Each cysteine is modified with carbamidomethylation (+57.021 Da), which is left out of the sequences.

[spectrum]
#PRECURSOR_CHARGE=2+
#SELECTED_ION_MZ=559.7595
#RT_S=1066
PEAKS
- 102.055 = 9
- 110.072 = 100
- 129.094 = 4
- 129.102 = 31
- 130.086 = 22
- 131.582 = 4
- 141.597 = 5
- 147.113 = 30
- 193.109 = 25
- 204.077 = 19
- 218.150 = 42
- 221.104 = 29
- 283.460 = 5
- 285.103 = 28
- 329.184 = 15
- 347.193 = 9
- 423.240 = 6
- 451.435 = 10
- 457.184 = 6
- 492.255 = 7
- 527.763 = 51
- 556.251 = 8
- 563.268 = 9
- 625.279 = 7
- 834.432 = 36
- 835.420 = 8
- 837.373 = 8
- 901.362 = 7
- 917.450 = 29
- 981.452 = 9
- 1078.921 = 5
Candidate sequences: {"HM(ox)ATVSEEAK": "confident"}
Monoisotopic mass: 1117.5074 Da; Precursor mass error: -2.6 ppm; Share of listed intensity explained: 79%; Cleavages seen: 7 of 9; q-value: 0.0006; Protein: BCL-6 corepressor-like protein 1 (BCORL1, Q5H9F3)
Ions assigned:
* 110.072 = imm H
* 527.763 = parent-CH4SO^2
* 218.150 = y2
* 834.432 = y8
* 129.102 = y1-H2O
* 147.113 = y1
* 221.104 = b2-CH4SO
* 285.103 = b2
* 130.086 = y1-NH3
* 329.184 = y3-H2O
* 102.055 = imm E
* 981.452 = y9
* 347.193 = y3
* 563.268 = y5
* 837.373 = b8-CH4SO
* 556.251 = b5
* 901.362 = b8
* 492.255 = b5-CH4SO
* 625.279 = b6-H2O
* 457.184 = b4

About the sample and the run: Sample species: Homo sapiens. Sample details: strain: K562; genotype: expressing GFP-RING1B; treatment: vehicle (DMSO); extract: GFP-Trap pull-down. The proteins had been digested by trypsin. Acquired on Q Exactive with HCD.